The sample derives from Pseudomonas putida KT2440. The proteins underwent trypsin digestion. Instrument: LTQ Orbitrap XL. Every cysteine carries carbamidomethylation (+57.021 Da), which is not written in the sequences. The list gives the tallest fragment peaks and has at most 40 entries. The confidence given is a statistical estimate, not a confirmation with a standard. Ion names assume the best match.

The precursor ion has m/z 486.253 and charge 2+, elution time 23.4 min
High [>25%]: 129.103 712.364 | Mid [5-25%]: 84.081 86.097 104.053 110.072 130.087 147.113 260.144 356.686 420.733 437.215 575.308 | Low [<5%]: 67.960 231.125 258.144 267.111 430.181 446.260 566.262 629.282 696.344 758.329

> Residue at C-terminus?
Lysine [K].

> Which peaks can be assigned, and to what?
immonium K-NH3 84.081 | immonium M 104.053 | immonium H 110.072 | y1-H2O 129.103 | y1-NH3 130.087 | y1 147.113 | y2-H2O 258.144 | b2 260.144 | internal HE 267.111 | y6++ 356.686 | y7++ 420.733 | internal HEAV 437.215 | y4 446.260 | y5 575.308 | b6 696.344 | y6 712.364

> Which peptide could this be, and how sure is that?
MKHEAVEK - 99%

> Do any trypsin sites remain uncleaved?
The enzyme failed to cut after K2, giving a count of 1.